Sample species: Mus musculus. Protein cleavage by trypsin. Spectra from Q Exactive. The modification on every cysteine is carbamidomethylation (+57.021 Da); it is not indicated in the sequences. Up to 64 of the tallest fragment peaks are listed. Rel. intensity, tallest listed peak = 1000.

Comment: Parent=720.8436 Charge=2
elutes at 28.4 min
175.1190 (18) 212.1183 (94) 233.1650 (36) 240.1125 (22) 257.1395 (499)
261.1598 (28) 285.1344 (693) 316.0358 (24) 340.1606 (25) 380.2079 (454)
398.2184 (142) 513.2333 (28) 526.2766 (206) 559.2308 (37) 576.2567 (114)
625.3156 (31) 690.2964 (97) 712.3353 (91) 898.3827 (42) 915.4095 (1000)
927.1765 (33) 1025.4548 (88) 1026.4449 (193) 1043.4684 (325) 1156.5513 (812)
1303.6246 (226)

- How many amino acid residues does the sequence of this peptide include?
  12 residues.

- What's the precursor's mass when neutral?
  Evaluating 2 × (m/z − 1.00728) gives 1439.673 Da.

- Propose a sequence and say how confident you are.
  1. HFIQPQNPCGSR 0.99

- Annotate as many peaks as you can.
  175.1190  y1
233.1650  int FI-CO
257.1395  a2
261.1598  int FI
285.1344  b2
340.1606  int PQN
380.2079  b3-H2O
398.2184  b3
513.2333  y9-H2O^2
526.2766  b4
559.2308  y5-NH3
576.2567  y5
690.2964  y6
712.3353  parent-NH3^2
898.3827  y8-NH3
915.4095  y8
1025.4548  y9-H2O
1026.4449  y9-NH3
1043.4684  y9
1156.5513  y10
1303.6246  y11

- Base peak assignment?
  m/z 915.4095, ion y8, the last 8 residues (PQNPCGSR), charge 1+.